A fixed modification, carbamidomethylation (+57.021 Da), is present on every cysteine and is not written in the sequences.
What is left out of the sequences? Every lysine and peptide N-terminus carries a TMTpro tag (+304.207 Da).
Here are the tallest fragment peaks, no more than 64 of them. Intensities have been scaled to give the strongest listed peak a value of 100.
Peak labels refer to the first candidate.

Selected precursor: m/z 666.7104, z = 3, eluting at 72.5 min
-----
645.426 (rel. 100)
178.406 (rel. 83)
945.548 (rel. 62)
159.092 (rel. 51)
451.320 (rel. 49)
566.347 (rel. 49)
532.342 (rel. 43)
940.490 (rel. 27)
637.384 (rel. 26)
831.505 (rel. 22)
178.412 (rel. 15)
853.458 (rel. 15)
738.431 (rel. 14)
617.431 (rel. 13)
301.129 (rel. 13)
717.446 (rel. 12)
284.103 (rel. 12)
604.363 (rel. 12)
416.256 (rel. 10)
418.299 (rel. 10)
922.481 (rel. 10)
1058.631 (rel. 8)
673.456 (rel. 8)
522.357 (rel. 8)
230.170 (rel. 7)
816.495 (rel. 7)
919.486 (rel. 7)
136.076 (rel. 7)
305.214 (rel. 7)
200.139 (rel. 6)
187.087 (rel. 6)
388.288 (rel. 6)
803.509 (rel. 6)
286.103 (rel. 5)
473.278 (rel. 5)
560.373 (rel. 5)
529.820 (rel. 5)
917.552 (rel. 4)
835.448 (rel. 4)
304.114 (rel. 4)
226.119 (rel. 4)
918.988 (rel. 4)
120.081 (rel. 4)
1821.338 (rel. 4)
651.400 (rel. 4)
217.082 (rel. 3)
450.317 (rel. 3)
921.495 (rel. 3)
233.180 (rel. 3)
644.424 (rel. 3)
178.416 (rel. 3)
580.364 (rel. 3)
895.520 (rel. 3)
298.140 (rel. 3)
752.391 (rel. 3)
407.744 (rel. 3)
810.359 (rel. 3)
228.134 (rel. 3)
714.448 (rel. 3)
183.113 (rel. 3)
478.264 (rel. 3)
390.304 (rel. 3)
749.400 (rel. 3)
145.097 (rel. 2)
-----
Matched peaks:
y1 +K 451.320
y2 +D 566.347
y3 +A 637.384
y4 +T 738.431
y5 +D 853.458
y6 +S 940.490
b1 +L 418.299
b2 +N 532.342
b3 +I 645.426
b4 +W 831.505
b5 +N 945.548
b6 +I 1058.631
y5-H2O 835.448
y6-H2O 922.481
a1 390.304
a3 617.431
a4 803.509
a5 917.552
internal NI-CO 200.139
internal DT 217.082
internal NI 228.134
internal SDT-H2O 286.103
internal WN 301.129
internal SDT 304.114
W immonium 159.092
tag ion 305.214
Leading candidate: LNIWNISDTADK, probability 99%
Modified residues: only the fixed ones
Molecular formula: C77[13C]14H146N18[15N]4O27
Cleavages seen: 11 of 11
Species: Homo sapiens
Precursor neutral mass: 1997.109 Da
Stretches of unproven order: none

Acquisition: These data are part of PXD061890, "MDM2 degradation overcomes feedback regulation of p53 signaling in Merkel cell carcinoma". The material is from Homo sapiens. Enzyme used for proteolysis: trypsin. The measurements used Orbitrap Fusion Lumos as the mass spectrometer and HCD for fragmentation.